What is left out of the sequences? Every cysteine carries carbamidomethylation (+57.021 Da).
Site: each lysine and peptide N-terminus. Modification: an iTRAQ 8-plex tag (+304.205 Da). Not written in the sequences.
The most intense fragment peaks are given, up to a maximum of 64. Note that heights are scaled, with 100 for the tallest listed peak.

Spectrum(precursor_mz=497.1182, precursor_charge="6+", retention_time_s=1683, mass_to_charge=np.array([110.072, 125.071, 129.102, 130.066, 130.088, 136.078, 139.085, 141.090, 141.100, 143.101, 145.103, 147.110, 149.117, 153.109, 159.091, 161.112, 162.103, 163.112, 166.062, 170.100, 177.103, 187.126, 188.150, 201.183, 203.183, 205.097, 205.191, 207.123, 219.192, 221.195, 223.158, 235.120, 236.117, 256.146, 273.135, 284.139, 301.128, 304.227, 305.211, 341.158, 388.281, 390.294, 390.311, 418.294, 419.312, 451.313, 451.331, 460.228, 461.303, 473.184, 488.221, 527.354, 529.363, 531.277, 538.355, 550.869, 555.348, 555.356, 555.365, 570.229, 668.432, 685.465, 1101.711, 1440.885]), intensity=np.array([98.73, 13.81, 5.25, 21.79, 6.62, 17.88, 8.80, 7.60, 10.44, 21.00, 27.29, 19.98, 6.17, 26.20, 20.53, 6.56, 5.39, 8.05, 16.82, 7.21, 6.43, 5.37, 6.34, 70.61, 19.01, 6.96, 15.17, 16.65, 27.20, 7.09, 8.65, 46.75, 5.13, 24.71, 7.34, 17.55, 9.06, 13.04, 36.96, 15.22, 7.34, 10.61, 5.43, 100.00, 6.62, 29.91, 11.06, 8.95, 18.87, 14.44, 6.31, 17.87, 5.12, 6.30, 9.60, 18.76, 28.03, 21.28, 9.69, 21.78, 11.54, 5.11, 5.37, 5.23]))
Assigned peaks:
* 451.313 = y(1) +K
* 538.355 = y(2) +S
* 418.294 = b(1) +L
* 555.356 = b(2) +H
* 668.432 = b(3) +L
* 550.869 = b(4)++ +K
* 1440.885 = b(7) +PWG
* 390.294 = a(1)
* 527.354 = a(2)
* 341.158 = internal PWG
* 570.229 = internal PHYGD
* 110.072 = immonium H
* 136.078 = immonium Y
* 159.091 = immonium W
* 305.211 = whole tag
Suggested sequence: LHLKPWGFALPHYGDVSK
Assignment confidence: good
Not ruled out: none close
Mods: only the fixed ones; Monoisotopic mass: 2976.7106 Da; Cleavages seen: 7 of 17; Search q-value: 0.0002; Precursor neutral mass: 2976.666 Da; Order taken from the database: P5-G7, F8-V16

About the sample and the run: The sample derives from Arachis hypogaea. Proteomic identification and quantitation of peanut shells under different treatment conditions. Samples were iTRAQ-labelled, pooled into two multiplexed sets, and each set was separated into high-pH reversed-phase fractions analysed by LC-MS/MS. The sample: run type: fraction series; material: shell; extract: high-pH reversed-phase peptide fraction; itraq channels: mixed treatment conditions. Protein digestion was performed with trypsin. Instrument for these spectra: TripleTOF 5600.